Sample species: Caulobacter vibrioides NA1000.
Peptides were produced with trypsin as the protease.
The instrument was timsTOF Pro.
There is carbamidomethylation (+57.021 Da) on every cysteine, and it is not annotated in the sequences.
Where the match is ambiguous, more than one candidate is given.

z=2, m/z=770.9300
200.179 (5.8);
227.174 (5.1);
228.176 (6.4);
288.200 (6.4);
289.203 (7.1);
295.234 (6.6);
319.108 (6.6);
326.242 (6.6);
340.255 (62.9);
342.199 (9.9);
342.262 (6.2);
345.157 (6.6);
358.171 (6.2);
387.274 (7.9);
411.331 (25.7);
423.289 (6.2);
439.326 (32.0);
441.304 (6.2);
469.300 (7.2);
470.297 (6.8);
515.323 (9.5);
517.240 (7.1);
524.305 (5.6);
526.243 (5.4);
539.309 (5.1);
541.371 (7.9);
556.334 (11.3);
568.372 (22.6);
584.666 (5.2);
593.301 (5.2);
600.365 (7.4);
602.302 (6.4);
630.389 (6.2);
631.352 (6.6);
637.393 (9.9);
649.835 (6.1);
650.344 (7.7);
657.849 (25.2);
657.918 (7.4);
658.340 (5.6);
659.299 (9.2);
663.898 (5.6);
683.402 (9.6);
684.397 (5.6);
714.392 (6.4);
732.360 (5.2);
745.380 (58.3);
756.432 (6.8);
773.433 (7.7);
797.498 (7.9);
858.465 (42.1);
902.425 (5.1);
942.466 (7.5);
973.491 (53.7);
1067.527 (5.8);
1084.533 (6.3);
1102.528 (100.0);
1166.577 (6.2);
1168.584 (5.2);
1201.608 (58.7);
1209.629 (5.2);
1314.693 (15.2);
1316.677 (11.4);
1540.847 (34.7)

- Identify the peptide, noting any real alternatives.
  LLLVEDIDDQVLR 0.99

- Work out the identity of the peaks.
  288.200 (y2); 387.274 (y3); 515.323 (y4); 745.380 (y6); 858.465 (y7); 973.491 (y8); 1102.528 (y9); 1201.608 (y10); 1314.693 (y11); 657.849 (y11(2+)); 714.392 (y12(2+)); 227.174 (b2); 340.255 (b3); 439.326 (b4); 568.372 (b5); 683.402 (b6); 1084.533 (y9-H2O); 411.331 (a4); 1540.847 (precursor); 326.242 (LLV internal); 342.199 (LVE internal)

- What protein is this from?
  ATP-dependent protease subunit (CCNA_01522, A0A0H3C7K1), residues 234 to 246.